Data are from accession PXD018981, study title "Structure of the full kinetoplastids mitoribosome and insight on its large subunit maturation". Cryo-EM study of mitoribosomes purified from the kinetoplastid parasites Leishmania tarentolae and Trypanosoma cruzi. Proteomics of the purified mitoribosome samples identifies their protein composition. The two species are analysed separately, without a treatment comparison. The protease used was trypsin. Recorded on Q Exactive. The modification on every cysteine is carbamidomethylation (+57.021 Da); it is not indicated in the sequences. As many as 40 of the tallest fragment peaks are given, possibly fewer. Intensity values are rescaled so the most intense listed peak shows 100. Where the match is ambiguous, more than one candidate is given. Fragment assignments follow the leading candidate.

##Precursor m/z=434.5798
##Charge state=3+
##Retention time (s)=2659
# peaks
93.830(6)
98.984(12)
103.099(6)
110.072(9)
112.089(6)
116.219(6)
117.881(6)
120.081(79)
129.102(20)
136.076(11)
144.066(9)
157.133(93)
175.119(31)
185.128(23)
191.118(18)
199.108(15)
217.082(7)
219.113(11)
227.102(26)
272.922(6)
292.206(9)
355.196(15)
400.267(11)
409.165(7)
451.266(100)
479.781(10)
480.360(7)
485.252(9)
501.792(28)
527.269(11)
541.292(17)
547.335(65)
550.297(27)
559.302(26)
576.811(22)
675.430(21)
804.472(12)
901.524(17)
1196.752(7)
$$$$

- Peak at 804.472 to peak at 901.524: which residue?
  gap=97.052; residue=proline (P); residue mass=97.053

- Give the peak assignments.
    451.266 y7^2
  157.133 a2
  120.081 Imm-F
  547.335 y4
  175.119 y1
  501.792 y8^2
  550.297 y9-H2O^2
  227.102 int(PE)
  559.302 y9^2
  185.128 b2
  675.430 y5
  901.524 y7
  355.196 int(PEK)
  199.108 int(TP)
  804.472 y6
  217.082 int(DT)

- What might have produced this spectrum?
  ALDTPEKPFKR
Match probability: 0.99
Next best: n/a